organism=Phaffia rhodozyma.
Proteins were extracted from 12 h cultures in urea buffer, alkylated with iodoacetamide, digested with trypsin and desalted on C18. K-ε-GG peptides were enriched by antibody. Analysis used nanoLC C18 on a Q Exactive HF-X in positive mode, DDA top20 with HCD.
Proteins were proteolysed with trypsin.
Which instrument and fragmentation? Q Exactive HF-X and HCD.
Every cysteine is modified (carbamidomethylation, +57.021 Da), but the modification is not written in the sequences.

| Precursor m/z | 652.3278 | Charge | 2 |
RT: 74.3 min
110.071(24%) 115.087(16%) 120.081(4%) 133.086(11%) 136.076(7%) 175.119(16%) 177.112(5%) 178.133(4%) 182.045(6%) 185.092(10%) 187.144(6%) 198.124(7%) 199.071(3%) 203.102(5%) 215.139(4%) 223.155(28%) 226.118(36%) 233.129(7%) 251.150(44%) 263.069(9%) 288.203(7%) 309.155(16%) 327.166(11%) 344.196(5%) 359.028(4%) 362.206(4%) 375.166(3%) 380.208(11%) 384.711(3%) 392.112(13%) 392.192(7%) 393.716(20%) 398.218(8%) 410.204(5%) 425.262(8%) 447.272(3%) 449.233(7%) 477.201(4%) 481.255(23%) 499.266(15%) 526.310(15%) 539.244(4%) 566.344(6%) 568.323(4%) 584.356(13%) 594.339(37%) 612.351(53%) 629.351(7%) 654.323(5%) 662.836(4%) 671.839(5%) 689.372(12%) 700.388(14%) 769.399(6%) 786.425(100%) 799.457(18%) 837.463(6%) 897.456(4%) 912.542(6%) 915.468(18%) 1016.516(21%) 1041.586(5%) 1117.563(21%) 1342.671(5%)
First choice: DM[Oxidation]EIVAGFLHR
Probability: 98%
Modified residues: oxidation on M2
Error: +1.5 ppm
Intensity explained: 16%
Organism: Phaffia rhodozyma
Neutral mass: 1302.641 Da
Residues the ladder does not order: D1-M2, G7-F8, L9-H10
Assigned peaks:
immonium H 110.071
immonium F 120.081
y(1) 175.119
b(2)-CH4SO 199.071
b(2) 263.069
b(3) 392.112
y(3) 425.262
y(5) 629.351
y(6) 700.388
y(7) 799.457
y(8) 912.542
y(9) 1041.586
Looks chimeric with: HLFTIPQTTEPYTHLR [z=3] - b(2) 251.150, y(2) 288.203, b(3) 398.218, b(4) 499.266, y(4) 526.310, b(5) 612.351, y(5) 689.372, y(6) 786.425, b(7) 837.463, y(7) 915.468, y(8) 1016.516, y(9) 1117.563, y(11) 1342.671